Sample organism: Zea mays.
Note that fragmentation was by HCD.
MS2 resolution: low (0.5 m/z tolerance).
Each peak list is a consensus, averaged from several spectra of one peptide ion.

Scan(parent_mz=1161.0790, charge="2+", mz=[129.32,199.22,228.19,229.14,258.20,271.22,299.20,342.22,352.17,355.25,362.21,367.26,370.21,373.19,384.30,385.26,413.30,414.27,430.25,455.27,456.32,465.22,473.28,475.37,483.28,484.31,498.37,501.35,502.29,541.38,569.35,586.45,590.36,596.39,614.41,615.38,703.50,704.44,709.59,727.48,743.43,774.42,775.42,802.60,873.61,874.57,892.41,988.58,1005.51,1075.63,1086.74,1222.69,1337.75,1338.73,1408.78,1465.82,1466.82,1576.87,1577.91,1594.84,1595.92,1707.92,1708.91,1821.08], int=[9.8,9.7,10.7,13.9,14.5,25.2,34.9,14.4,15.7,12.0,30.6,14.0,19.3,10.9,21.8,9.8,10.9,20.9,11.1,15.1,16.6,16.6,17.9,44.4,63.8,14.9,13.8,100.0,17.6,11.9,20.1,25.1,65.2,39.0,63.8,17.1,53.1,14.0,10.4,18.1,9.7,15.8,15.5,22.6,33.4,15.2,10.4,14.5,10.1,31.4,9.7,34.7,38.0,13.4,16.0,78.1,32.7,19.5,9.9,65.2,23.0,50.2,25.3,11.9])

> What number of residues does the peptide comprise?
It contains 23 residues.

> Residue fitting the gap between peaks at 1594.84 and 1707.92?
The gap comes to 113.08. The residue that fits is leucine or isoleucine (L/I), residue mass 113.08.

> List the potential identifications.
SDLGGAIIEGADFSDAVIDLSQK
Conf.: high

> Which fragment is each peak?
y2-NH3+	258.20
b4-H2O+	355.25
y3+	362.21
b4+	373.19
b5+	430.25
a6+	473.28
y4+	475.37
b6-H2O+	483.28
b6-H2O+ M+1	484.31
b6+	501.35
b6+ M+1	502.29
a7+	586.45
y5+	590.36
b7-H2O+	596.39
b7+	614.41
b7+ M+1	615.38
y6+	703.50
y6+ M+1	704.44
b8-H2O+	709.59
b8+	727.48
y7+	802.60
y8+	873.61
y8+ M+1	874.57
y9+	988.58
y10+	1075.63
y11+	1222.69
y12+	1337.75
y12+ M+1	1338.73
y13+	1408.78
y14+	1465.82
y14+ M+1	1466.82
y15-H2O+	1576.87
y15-H2O+ M+1	1577.91
y15+	1594.84
y15+ M+1	1595.92
y16+	1707.92
y16+ M+1	1708.91
y17+	1821.08

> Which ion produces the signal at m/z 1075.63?
m/z 1075.63, ion y10+, the last 10 residues (SDAVIDLSQK), charge 1+.